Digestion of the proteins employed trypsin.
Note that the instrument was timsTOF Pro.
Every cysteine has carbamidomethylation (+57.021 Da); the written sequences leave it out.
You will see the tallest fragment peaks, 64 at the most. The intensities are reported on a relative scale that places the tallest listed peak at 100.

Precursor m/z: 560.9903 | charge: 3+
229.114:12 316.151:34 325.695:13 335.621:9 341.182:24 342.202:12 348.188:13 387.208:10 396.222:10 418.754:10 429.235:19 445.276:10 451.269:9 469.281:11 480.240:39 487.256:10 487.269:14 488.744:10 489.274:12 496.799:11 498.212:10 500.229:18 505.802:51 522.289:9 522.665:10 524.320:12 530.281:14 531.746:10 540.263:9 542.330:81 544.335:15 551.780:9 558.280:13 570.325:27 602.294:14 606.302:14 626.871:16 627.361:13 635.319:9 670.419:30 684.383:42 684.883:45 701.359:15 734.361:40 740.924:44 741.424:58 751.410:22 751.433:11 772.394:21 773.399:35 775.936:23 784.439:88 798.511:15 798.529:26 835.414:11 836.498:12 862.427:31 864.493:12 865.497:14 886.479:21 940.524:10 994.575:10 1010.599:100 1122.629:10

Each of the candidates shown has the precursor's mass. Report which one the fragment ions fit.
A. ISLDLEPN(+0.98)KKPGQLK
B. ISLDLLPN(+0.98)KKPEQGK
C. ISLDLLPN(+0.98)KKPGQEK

Select A (ISLDLEPN(+0.98)KKPGQLK). Matched b and y ions: 12 for A, 7 for B and 7 for C.

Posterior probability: 95%
Fragment assignments: 1010.599 y9, 784.439 y14²⁺, 542.330 y5, 741.424 y13²⁺ 13C, 505.802 y9²⁺, 684.883 y12²⁺ 13C, 740.924 y13²⁺, 684.383 y12²⁺, 316.151 internal SLD, 670.419 y6, 570.325 b10²⁺, 341.182 internal PN(+0.98)K, 775.936 y14-NH3²⁺, 429.235 b4, 626.871 y11²⁺, 798.511 y7, 342.202 internal LDL, 469.281 internal PN(+0.98)KK, 445.276 y4, 1122.629 y10-NH3, 396.222 internal PGQL